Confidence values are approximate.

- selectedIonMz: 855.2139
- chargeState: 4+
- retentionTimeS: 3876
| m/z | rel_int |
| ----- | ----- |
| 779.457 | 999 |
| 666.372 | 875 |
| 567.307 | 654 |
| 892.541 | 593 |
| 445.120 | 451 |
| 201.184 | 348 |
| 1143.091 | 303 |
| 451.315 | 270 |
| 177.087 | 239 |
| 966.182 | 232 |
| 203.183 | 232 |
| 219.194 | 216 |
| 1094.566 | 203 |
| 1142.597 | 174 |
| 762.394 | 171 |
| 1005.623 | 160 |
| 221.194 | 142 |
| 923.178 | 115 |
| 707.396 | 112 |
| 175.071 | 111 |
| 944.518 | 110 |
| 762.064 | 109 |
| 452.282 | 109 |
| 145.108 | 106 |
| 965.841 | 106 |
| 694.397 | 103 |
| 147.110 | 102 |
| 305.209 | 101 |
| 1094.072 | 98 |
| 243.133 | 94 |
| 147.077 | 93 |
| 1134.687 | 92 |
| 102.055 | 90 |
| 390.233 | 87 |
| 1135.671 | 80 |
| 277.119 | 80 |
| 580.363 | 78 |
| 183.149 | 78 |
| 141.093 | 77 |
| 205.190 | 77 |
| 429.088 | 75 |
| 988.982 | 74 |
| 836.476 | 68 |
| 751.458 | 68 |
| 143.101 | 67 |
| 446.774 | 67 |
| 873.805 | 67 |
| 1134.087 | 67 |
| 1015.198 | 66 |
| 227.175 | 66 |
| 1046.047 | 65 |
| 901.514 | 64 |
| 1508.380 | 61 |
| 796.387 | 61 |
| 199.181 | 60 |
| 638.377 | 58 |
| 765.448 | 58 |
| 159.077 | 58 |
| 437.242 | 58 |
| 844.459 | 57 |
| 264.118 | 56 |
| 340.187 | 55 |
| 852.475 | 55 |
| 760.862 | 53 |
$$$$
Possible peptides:
1. (+304.21)-FDVILLEPPLEEYYRETGIAANEK(+304.21) (99%)
Modified residues: an iTRAQ 8-plex tag on the N-terminus and an iTRAQ 8-plex tag on K24
Elemental formula: C143[13C]14H245N35[15N]2O47
Theoretical neutral mass: 3416.8329 Da
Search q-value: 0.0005
Precursor neutral mass: 3416.826 Da
Order taken from the database: P9-L10, E11-I19
Identified fragments: b4 at 779.457, b3 at 666.372, b2 at 567.307, b5 at 892.541, y17++ isotope at 1143.091, y1 at 451.315, y16++ isotope at 1094.566, y17++ at 1142.597, y17+++ isotope at 762.394, b6 at 1005.623, y17+++ at 762.064, b1 at 452.282, y3 at 694.397, tag ion at 305.209, y16++ at 1094.072, int(LE) at 243.133, b7 at 1134.687, imm. E at 102.055, y2 at 580.363, y14++ at 988.982, y5 at 836.476, a4 at 751.458, y17-NH3++ at 1134.087, int(IL) at 227.175, int(IL-CO) at 199.181, a3 at 638.377, y4 at 765.448, int(TG) at 159.077, int(LEPP) at 437.242, int(LEP) at 340.187

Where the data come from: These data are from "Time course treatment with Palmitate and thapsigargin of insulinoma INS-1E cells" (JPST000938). The sample is from Rattus rattus. Recorded for this sample: material: INS-1E insulinoma cells; strain: INS-1E. The protease here was trypsin. The fragmentation method was HCD, and the measurements were made on LTQ Orbitrap Velos.